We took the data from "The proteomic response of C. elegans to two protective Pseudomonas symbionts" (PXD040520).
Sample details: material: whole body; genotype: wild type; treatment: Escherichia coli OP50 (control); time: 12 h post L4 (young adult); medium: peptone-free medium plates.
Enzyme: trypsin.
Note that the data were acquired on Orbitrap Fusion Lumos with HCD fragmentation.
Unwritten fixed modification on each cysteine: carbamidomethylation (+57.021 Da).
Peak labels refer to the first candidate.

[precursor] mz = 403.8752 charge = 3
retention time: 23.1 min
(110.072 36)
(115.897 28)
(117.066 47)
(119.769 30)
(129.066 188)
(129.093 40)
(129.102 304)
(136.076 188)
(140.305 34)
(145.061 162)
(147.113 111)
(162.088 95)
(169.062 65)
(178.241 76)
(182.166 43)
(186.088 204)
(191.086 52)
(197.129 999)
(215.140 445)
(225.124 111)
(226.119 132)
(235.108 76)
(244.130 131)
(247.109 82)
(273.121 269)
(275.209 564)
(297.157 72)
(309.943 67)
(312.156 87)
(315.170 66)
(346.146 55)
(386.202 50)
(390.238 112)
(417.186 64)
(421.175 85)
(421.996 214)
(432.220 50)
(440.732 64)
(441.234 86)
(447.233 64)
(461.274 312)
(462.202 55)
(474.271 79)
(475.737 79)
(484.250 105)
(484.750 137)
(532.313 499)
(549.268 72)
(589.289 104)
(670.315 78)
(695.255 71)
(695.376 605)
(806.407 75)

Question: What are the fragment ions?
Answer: 117.066 (SG-CO internal), 129.102 (y1-H2O), 136.076 (immonium Y), 145.061 (SG internal), 147.113 (y1), 186.088 (GQ internal), 215.140 (a2), 225.124 (b2-H2O), 235.108 (YA internal), 244.130 (DK internal), 273.121 (SGQ internal), 275.209 (y2), 312.156 (b3-H2O), 315.170 (ADK internal), 390.238 (y3), 421.175 (YAAD internal), 432.220 (y8-NH3++), 440.732 (y8++), 461.274 (y4), 475.737 (y9-NH3++), 484.250 (y9++), 532.313 (y5), 695.376 (y6), 806.407 (y7-NH3)

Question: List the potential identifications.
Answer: EISGQYAADKK - 99%

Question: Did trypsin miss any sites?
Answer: The number of missed sites is 1: after K10.